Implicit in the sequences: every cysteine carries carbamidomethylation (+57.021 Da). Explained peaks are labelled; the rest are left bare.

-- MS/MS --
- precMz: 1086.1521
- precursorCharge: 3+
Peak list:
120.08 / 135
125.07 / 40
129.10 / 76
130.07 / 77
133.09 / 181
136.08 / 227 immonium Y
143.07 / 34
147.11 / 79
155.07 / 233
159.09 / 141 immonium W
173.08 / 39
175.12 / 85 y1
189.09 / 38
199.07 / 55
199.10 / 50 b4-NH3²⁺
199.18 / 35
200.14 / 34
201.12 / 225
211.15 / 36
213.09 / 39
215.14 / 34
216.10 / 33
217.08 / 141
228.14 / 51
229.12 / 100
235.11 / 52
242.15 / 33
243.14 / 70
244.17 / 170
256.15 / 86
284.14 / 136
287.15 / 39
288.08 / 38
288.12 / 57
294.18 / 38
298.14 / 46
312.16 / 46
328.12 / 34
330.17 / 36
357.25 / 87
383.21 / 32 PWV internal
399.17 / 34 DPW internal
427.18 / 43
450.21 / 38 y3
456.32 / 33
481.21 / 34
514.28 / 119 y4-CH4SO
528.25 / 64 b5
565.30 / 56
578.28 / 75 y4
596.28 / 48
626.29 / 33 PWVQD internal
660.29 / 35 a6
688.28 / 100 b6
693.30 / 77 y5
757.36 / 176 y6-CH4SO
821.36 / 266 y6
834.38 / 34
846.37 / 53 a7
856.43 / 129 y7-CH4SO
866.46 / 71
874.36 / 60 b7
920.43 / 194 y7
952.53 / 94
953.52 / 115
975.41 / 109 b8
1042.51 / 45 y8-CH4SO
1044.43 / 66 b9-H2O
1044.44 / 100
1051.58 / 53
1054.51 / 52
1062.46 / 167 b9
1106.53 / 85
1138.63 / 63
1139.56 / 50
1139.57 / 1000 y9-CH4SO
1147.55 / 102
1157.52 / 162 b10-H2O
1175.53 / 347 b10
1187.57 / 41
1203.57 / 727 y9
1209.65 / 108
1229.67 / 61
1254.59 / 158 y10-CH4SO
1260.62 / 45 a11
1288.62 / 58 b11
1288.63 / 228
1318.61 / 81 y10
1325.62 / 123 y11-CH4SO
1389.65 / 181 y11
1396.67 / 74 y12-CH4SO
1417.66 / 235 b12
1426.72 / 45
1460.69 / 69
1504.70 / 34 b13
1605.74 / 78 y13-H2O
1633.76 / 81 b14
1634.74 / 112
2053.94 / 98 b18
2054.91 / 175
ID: RDAANCWTSLLESEYAADPWVQDQM(+15.99)QR
How sure: near certain
Alternatives: none
Modified residues: oxidation on M25
Precursor error: -0.2 ppm
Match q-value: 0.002
Observed mass: 3255.434 Da
Stretches of unproven order: R1-N5, Y15-A16, P19-W20, M25-Q26

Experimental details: Species of origin: Homo sapiens. Experimental condition: strain: Jurkat clone E6-1; material: cells; medium: RPMI-1640 with 10% FBS. Proteolysis: trypsin. Measurements were performed with Q Exactive as the instrument. The peak lists were processed by MaxQuant, which moves fragments of known charge to their 1+ m/z.